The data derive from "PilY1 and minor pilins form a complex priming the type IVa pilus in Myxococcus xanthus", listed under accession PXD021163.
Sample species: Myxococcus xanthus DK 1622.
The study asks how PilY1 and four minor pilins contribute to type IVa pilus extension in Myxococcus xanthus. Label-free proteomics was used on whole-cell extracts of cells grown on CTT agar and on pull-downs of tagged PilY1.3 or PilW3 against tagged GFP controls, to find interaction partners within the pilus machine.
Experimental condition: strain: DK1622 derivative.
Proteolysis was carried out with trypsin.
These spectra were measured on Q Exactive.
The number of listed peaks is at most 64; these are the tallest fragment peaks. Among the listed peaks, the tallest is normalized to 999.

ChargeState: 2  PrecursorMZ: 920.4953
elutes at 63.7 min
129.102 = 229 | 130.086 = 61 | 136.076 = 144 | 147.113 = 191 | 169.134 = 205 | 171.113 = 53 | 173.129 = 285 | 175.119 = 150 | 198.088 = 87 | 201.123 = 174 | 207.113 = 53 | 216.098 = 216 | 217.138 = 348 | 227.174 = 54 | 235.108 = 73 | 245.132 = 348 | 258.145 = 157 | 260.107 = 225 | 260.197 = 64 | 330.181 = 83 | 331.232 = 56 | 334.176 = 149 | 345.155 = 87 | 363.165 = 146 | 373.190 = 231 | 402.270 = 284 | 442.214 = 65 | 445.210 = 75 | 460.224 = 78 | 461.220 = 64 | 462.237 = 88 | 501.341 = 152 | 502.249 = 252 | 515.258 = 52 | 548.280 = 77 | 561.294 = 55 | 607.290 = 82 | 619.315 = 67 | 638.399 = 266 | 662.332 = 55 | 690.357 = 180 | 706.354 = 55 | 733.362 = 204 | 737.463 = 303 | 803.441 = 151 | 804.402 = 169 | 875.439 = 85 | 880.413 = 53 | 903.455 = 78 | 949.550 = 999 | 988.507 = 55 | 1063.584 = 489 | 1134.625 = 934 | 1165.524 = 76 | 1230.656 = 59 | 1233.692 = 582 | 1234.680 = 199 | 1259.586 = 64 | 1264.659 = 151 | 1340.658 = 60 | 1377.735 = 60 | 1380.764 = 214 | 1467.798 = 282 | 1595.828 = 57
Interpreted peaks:
| m/z | ion |
|---|---|
| 949.550 | y9 |
| 1134.625 | y11 |
| 1233.692 | y12 |
| 1063.584 | y10 |
| 217.138 | a2 |
| 245.132 | b2 |
| 737.463 | y7 |
| 402.270 | y4 |
| 1467.798 | y14 |
| 638.399 | y6 |
| 373.190 | b3 |
| 129.102 | y1-H2O |
| 260.107 | int(MQ) |
| 216.098 | int(QS) |
| 1380.764 | y13 |
| 147.113 | y1 |
| 501.341 | y5 |
| 334.176 | int(SFV) |
| 363.165 | int(QSF) |
| 462.237 | int(QSFV) |
| 198.088 | int(QS-H2O) |
| 345.155 | int(QSF-H2O) |
| 607.290 | b5 |
| 460.224 | b4 |
| 548.280 | int(PDVHV) |
| 235.108 | int(SF) |
| 442.214 | b4-H2O |
| 260.197 | y2 |
| 130.086 | y1-NH3 |
| 331.232 | y3 |
| 706.354 | b6 |
| 207.113 | int(SF-CO) |
| 171.113 | int(VA) |
Proposed peptide: LMQSFVANPDVHVAALK 0.99
Modifications: none
Chemical formula: C83H134N22O23S
Intensity explained: 68%
Bond coverage: 14 of 16
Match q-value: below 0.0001
Observed mass: 1838.976 Da
Residues whose order the peaks leave open: L1-M2, P9-D10